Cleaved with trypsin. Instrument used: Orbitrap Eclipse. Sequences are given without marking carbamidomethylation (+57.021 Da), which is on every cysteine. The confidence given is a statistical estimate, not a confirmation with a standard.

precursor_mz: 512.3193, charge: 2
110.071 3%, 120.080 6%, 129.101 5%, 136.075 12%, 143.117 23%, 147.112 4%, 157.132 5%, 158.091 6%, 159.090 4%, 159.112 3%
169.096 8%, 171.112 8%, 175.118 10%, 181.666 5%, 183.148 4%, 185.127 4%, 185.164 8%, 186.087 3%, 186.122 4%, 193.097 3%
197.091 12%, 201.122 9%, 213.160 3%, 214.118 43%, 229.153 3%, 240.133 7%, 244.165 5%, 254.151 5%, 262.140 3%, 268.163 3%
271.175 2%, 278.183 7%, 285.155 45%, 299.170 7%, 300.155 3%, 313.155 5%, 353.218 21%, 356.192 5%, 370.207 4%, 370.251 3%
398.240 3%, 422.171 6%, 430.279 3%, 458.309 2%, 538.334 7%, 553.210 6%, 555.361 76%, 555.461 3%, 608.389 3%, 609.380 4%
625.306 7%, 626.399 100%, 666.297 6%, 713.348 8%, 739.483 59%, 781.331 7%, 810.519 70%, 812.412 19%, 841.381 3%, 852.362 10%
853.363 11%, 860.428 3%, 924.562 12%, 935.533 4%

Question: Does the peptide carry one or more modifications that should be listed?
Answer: No modifications to list.

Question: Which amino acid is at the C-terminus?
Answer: That is arginine (R).

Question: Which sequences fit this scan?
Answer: VNAIAPGLIR (firm, 99%)

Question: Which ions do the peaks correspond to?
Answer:
ion	m/z
internal-GL-CO	143.12
internal-AI-CO	157.13
y1-NH3	158.09
internal-AP	169.10
internal-GL	171.11
y1	175.12
internal-AI	185.13
internal-NA	186.09
a2	186.12
b2-NH3	197.09
b2	214.12
internal-PGL	268.16
y2-NH3	271.18
y5²⁺	278.18
b3	285.16
internal-NAI	299.17
internal-AIAP	353.22
internal-NAIA	370.21
b4	398.24
y4	458.31
y5-NH3	538.33
y5	555.36
y6	626.40
y7	739.48
y8	810.52
y9	924.56

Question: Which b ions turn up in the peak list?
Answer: b2, b3 and b4.

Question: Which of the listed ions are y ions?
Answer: y1, y4, y5, y6, y7, y8 and y9.

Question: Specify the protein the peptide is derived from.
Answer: Uncharacterized oxidoreductase Rv1350 (fabG2, P9WGR9), residues 180 to 189.